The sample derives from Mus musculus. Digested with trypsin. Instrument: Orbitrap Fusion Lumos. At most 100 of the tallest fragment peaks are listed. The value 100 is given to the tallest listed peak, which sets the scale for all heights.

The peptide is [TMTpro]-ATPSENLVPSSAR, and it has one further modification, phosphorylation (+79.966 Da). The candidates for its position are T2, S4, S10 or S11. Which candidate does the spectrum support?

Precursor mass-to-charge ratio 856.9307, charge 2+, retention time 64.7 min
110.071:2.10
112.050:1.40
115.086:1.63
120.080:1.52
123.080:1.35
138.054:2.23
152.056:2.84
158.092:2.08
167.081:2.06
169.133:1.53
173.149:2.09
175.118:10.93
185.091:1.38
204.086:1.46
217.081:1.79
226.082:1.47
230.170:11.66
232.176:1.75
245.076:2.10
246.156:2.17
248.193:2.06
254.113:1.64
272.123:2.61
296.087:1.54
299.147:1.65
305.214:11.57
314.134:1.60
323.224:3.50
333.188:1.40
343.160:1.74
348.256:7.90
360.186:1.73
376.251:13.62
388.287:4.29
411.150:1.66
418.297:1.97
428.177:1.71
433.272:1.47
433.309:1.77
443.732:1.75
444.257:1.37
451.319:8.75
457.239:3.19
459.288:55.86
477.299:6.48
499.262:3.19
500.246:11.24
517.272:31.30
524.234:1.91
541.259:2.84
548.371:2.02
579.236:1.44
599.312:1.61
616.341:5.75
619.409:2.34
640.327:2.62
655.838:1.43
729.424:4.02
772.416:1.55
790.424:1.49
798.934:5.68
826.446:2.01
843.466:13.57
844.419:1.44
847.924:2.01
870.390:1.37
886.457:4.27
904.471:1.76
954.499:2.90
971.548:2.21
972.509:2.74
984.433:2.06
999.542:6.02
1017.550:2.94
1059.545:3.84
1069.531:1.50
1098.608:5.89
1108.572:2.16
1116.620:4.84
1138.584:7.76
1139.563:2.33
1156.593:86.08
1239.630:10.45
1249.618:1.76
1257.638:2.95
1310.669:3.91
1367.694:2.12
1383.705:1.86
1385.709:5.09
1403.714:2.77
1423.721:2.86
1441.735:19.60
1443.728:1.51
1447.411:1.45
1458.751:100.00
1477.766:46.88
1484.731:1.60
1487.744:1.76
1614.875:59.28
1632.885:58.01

Site = T2; peptide = [TMTpro]-AT[Phospho]PSENLVPSSAR. The fragment evidence, y(10) at 1059.545 and y(11) at 1156.593, agrees with T2 but not with S4. What is seen for y(5) at 517.272, y(8) at 843.466 and y(11) at 1156.593 fits T2 and does not fit S10. T2, not S11, is consistent with y(5) at 517.272, y(8) at 843.466 and y(11) at 1156.593.

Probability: 0.99
Labelled peaks:
158.09	y(1)-NH3
167.08	PS-H2O internal
175.12	y(1)
185.09	PS internal
217.08	SE internal
246.16	y(2)
254.11	PSS-H2O internal
272.12	PSS internal
305.21	intact tag
314.13	PSE internal
333.19	y(3)
343.16	PSSA internal
348.26	a(1)
376.25	b(1)
428.18	PSEN internal
459.29	b(2)-H3PO4
499.26	y(5)-H2O
500.25	y(5)-NH3
517.27	y(5)
541.26	PSENL internal
599.31	y(6)-NH3
616.34	y(6)
640.33	PSENLV internal
729.42	y(7)
772.42	b(5)-H3PO4
826.45	y(8)-NH3
843.47	y(8)
847.92	p-H2O++
870.39	b(5)
886.46	b(6)-H3PO4
954.50	y(9)-H2O
972.51	y(9)
984.43	b(6)
999.54	b(7)-H3PO4
1059.55	y(10)
1098.61	b(8)-H3PO4
1138.58	y(11)-H2O
1139.56	y(11)-NH3
1156.59	y(11)
1239.63	y(12)-H3PO4